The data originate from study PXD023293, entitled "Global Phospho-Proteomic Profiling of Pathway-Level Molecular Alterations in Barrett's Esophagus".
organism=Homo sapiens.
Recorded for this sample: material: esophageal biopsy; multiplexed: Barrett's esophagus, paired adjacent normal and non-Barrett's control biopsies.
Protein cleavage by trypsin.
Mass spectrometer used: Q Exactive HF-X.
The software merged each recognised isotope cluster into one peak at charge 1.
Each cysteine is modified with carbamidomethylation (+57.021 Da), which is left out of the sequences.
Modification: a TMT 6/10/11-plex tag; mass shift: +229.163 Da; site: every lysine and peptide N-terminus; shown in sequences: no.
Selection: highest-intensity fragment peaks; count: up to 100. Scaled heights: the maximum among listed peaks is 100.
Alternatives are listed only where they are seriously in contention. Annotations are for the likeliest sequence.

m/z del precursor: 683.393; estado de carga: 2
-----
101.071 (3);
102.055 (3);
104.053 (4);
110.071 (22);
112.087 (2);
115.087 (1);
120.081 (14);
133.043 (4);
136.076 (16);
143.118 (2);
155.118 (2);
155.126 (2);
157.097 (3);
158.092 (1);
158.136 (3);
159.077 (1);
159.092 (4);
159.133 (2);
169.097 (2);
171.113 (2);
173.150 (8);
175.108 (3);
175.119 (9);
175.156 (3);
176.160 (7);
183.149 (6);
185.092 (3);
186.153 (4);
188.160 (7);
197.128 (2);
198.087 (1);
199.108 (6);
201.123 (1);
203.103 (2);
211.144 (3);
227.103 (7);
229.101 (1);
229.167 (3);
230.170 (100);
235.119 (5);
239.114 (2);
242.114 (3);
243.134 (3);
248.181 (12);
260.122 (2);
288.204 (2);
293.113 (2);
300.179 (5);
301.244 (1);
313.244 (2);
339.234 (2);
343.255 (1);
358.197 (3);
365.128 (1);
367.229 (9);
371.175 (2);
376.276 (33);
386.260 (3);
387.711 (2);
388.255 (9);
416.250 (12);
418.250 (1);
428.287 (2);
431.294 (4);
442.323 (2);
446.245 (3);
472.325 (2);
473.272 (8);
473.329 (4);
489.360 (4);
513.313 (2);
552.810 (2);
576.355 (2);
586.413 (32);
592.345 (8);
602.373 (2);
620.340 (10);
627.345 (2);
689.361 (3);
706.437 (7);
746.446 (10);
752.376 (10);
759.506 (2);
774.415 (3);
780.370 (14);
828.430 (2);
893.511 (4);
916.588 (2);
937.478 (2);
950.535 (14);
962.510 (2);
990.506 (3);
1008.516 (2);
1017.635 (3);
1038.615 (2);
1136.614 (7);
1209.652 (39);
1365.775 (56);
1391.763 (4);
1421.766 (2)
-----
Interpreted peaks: imm(F) = 120.081; imm(C(cam)) = 133.043; imm(W) = 159.092; cleaved tag = 230.170; internal-GFC = 365.128; internal-CPI = 371.175; y1 = 376.276; a1 = 388.255; b1 = 416.250; b2 = 473.272; y2 = 489.360; y3 = 586.413; a3 = 592.345; b3 = 620.340; y4 = 746.446; a4 = 752.376; b4 = 780.370; y5 = 893.511; y6 = 950.535; a6 = 962.510; b6 = 990.506; prec = 1365.775
Possible sequences:
1. WGFCPIK, 0.99
PTMs: only the fixed ones | Chemical formula: C60[13C]8H102N12[15N]2O13S | Calculated mass: 1364.7681 Da | Share of listed intensity explained: 53% | Protein match: C-type mannose receptor 2 (MRC2, Q9UBG0) | Protein's organism: Homo sapiens | Order not fixed by the main ion series: none